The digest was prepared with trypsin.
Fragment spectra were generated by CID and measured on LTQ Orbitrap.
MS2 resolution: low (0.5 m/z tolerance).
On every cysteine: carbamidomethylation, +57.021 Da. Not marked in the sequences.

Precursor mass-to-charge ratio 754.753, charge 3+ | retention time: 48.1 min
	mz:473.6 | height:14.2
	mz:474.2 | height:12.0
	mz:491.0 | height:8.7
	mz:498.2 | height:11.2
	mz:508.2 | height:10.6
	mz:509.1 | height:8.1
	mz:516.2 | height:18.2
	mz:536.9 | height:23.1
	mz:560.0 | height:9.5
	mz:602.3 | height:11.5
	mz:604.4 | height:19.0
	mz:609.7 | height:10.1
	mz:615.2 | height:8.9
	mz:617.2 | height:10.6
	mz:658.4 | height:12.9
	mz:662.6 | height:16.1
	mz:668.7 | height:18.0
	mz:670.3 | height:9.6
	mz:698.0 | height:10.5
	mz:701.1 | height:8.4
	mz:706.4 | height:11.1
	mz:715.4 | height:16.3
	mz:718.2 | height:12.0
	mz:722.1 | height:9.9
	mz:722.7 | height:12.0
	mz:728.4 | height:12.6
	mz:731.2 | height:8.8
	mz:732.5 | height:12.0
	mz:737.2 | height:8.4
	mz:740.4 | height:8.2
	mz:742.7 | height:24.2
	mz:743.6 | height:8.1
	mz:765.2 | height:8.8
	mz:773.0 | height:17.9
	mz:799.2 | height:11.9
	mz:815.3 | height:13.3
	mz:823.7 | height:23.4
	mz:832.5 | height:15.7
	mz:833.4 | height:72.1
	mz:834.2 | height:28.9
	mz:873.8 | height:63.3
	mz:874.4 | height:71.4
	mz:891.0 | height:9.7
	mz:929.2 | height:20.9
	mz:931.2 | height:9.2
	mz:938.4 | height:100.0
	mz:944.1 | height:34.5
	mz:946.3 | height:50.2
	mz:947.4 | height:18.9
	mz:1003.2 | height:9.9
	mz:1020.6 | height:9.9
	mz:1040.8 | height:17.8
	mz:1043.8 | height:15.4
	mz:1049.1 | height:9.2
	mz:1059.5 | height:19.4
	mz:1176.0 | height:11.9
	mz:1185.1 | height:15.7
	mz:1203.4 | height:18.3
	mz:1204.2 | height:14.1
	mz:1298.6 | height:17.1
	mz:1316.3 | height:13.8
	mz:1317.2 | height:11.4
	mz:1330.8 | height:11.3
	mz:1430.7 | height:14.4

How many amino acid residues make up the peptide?
21 amino acid residues.

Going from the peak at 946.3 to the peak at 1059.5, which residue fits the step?
The match is leucine or isoleucine (L/I): gap 113.2, residue mass 113.1.

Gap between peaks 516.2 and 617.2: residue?
The spacing of 101.0 matches threonine (T), whose residue mass is 101.0.

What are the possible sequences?
[Gln->pyro-Glu]-QFKETTDVTGLILTKLDGTAK
Match confidence: near certain, 99%

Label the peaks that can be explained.
474.2 y5-NH3 or y9++ | 498.2 b4-H2O | 516.2 b4 | 536.9 b10-H2O++ | 602.3 b11++ | 604.4 y6 | 615.2 y12++ | 617.2 b5 | 718.2 b6 | 732.5 y7 | 773.0 y15++ | 823.7 y16++ | 833.4 y8 or b7 | 874.4 y17++ | 938.4 y18++ | 944.1 b17++ | 946.3 y9 | 947.4 y9 isotope | 1059.5 y10 | 1203.4 b11 | 1204.2 b11 isotope | 1330.8 y13